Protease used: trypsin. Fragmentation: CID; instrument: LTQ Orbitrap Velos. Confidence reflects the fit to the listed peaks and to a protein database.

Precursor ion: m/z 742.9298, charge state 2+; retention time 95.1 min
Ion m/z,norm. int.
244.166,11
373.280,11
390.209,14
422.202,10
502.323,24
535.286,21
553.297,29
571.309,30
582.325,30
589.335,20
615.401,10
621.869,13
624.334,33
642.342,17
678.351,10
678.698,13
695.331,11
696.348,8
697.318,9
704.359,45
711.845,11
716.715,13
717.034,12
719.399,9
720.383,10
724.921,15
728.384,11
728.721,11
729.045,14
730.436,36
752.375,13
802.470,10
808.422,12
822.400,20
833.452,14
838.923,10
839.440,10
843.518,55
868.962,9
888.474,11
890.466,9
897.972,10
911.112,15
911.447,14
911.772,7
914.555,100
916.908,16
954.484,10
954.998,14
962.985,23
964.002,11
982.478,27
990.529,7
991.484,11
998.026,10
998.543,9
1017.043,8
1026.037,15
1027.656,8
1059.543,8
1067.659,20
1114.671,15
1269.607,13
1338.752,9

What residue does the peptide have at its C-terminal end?
Lysine (K).

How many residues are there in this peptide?
Its length is 13 residues.

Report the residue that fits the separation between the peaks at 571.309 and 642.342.
The gap equals 71.033 and corresponds to alanine (A), which has a residue mass of 71.037.

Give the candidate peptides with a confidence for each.
ELQSLALDIELLK 99%

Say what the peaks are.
{"373.280": "y(3)", "502.323": "y(4)", "553.297": "b(5)-H2O", "571.309": "b(5)", "615.401": "y(5)", "621.869": "y(11)++", "624.334": "b(6)-H2O", "642.342": "b(6)", "730.436": "y(6)", "843.518": "y(7)", "914.555": "y(8)", "1114.671": "y(10)", "1338.752": "b(12)"}

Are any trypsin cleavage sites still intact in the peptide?
None.

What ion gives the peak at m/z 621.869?
The identity of the m/z 621.869 peak is y(11)++: the last 11 residues (QSLALDIELLK), charge 2+.